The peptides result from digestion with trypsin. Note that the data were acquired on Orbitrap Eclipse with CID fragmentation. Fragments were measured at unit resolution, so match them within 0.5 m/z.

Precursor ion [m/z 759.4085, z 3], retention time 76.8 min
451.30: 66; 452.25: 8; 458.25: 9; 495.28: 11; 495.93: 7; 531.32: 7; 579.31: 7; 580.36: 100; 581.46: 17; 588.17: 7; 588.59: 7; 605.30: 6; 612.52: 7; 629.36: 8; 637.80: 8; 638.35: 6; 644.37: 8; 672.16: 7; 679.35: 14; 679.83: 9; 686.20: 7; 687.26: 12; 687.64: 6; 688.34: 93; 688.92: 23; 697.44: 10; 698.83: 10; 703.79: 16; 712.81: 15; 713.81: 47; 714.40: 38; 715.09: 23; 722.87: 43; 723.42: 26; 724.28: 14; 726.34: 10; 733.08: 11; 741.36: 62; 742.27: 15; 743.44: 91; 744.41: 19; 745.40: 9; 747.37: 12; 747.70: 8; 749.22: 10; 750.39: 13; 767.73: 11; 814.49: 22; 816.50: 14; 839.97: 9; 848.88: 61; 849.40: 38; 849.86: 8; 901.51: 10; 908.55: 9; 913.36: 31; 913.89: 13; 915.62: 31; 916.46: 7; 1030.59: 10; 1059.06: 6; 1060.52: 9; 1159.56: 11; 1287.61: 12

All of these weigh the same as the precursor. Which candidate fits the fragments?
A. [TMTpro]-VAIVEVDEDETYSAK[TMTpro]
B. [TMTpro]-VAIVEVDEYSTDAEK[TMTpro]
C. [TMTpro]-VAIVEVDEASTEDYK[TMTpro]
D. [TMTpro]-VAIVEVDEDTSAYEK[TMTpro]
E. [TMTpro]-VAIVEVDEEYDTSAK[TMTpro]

The answer is D.

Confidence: 99%
Ions assigned: 451.30 [y1]; 452.25 [y1 M+1]; 580.36 [y2]; 581.46 [y2 M+1]; 588.59 [b3]; 637.80 [b9++]; 679.35 [b10-H2O++]; 687.64 [b4]; 688.34 [b10++]; 722.87 [b11-H2O++]; 743.44 [y3]; 744.41 [y3 M+1]; 767.73 [b12++]; 814.49 [y4]; 816.50 [b5]; 839.97 [b13-H2O++]; 848.88 [b13++]; 901.51 [y5]; 913.36 [b14++]; 915.62 [b6]; 916.46 [b6 M+1]; 1030.59 [b7]; 1159.56 [b8]